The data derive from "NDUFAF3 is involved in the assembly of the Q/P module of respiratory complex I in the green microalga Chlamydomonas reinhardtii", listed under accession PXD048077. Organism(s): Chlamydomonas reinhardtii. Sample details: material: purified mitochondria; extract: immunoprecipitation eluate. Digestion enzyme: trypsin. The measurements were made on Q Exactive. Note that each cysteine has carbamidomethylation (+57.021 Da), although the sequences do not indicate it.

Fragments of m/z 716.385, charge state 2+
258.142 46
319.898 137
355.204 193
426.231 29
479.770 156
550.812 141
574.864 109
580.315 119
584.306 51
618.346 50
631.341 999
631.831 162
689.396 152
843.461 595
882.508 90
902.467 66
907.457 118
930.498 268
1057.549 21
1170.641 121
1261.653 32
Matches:
1. AVPGLSAM[Oxidation]ADKLSR 90%
Modified residues: oxidation on M8
Molecular formula: C60H106N18O20S
Bond coverage: 6 of 13
Protein match: Uncharacterized protein (CHLRE_09g415550v5, A8J4Z4)
Protein positions: 479-492
Annotation: 618.35 (y5+) | 689.40 (y6+) | 907.46 (y8+) | 1261.65 (y12+) | 631.34 (y12++) | 1057.55 (b11+) | 1170.64 (b12+) | 930.50 (y9-CH4SO+)